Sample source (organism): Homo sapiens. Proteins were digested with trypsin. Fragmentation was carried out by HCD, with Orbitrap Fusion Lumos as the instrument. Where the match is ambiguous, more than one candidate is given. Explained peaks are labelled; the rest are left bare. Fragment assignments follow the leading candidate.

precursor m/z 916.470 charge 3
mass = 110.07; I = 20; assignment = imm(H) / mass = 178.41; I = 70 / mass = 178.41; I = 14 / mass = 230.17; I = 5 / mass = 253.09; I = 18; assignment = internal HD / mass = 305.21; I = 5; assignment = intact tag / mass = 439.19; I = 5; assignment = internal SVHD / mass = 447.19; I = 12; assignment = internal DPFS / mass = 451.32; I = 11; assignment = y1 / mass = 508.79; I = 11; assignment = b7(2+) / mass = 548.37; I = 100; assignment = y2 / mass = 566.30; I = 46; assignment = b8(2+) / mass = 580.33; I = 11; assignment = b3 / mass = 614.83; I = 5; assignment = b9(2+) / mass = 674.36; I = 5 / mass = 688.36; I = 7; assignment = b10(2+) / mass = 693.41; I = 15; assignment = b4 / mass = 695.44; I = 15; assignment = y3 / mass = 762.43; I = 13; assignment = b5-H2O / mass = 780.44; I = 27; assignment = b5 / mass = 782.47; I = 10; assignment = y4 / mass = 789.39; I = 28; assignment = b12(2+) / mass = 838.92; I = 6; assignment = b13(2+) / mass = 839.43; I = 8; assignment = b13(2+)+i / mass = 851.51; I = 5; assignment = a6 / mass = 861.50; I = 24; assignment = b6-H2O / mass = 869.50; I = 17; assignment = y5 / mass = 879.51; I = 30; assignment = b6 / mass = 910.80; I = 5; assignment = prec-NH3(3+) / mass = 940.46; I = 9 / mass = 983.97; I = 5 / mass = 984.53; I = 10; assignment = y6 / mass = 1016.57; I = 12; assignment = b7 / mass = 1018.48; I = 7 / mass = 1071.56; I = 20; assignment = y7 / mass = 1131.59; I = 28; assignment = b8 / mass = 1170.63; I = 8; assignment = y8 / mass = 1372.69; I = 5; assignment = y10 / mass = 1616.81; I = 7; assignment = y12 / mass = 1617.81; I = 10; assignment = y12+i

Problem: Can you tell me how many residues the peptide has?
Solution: Its length is 20 residues.

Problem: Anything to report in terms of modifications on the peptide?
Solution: Yes. To be listed: a TMTpro tag on the N-terminus and a TMTpro tag on K20.

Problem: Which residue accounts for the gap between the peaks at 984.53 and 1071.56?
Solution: The peaks are 87.03 apart, matching serine (S) with residue mass 87.03.

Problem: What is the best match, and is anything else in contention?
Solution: [TMTpro]-SSTISVHDPFSDVSDSSFPK[TMTpro] [99%]